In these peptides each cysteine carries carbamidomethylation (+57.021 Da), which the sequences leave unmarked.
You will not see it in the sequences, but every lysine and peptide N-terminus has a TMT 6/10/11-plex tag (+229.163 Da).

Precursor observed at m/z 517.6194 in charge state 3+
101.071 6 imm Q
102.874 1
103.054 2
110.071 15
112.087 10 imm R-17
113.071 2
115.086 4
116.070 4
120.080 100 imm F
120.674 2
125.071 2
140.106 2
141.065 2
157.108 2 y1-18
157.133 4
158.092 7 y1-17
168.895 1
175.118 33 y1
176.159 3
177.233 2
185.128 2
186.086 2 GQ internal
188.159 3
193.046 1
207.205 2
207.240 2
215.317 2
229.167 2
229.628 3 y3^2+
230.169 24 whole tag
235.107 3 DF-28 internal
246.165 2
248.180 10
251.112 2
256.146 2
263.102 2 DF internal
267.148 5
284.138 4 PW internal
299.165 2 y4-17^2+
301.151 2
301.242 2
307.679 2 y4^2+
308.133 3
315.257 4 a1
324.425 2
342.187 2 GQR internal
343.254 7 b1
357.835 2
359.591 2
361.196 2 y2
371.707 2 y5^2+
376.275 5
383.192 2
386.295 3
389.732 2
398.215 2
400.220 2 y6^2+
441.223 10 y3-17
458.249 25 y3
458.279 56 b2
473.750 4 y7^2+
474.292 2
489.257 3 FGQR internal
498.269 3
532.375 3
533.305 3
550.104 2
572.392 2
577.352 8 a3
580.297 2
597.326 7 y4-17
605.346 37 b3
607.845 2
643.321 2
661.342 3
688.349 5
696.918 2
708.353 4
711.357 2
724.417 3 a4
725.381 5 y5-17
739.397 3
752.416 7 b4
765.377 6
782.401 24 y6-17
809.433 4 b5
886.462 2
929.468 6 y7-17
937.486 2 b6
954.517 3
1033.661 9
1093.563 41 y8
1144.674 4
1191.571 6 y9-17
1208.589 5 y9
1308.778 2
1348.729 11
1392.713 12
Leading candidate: LDFFGQRPWR
Confidence in the match: 0.99
Not ruled out: none
Mods: only the fixed ones
Monoisotopic mass: 1549.8357 Da
Precursor mass error: +0.5 ppm
Share of listed intensity explained: 71%
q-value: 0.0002
Protein match: Trafficking protein particle complex subunit 11 domain-containing protein (NEMVEDRAFT_v1g219293, A7SY06)
Residues: 378-387
Neutral mass: 1549.836 Da
Order not shown by the fragments: none

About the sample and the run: The sample was prepared from Nematostella vectensis. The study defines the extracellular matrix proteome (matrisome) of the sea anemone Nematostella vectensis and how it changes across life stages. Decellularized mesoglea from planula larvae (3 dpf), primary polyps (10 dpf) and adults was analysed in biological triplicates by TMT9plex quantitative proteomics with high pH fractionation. Recorded for this sample: material: decellularized mesoglea (extracellular matrix). Digestion protease: trypsin. Source instrument: Q Exactive.